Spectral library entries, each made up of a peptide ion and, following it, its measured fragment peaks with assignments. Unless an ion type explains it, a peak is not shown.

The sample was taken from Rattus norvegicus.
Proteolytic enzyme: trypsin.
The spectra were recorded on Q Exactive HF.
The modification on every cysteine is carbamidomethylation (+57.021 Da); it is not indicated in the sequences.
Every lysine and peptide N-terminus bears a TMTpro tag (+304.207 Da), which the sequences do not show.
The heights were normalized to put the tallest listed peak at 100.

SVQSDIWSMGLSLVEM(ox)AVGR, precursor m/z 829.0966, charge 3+
159.092 45 immonium W
175.119 8 y_1
201.123 3 internal-LS
232.140 15 y_2
276.101 4 internal-SMG
331.209 4 y_3
392.246 6 b_1
402.246 5 y_4
485.284 6 y_5-64
491.315 13 b_2
549.281 5 y_5
614.326 12 y_6-64
619.373 23 b_3
678.324 15 y_6
706.405 7 b_4
713.395 18 y_7-64
777.392 19 y_7
803.422 5 b_5-18
821.432 100 b_5
826.478 15 y_8-64
890.473 12 y_8
906.522 7 a_6
913.508 42 y_9-64
934.516 91 b_6
977.508 26 y_9
1026.594 12 y_10-64
1083.617 33 y_11-64
1090.594 10 y_10
1120.596 36 b_7
1147.614 20 y_11
1179.630 3 a_8
1189.617 18 b_8-18
1207.629 17 b_8
1214.657 13 y_12-64
1278.655 7 y_12
1301.689 18 y_13-64
1320.657 5 b_9-18
1365.688 10 y_13
1395.690 11 b_10
1487.770 6 y_14-64
1551.763 3 y_14
Posterior probability: 99%

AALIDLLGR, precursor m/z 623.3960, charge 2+
112.087 2 immonium R-17
158.092 3 y_1-17
175.119 9 y_1
215.114 3 y_2-17
232.140 2 y_2
305.214 3 tag ion
328.198 2 y_3-17
342.202 2 internal-LID
345.224 2 y_3
348.257 2 a_1
376.251 6 b_1
413.239 1 internal-ALID
447.288 5 b_2
458.308 37 y_4
556.309 2 y_5-17
560.372 10 b_3
573.335 3 y_5
673.457 4 b_4
686.418 2 y_6
788.483 30 b_5
799.503 3 y_7
870.540 7 y_8
901.567 7 b_6
1245.788 100 precursor
Posterior probability: 99%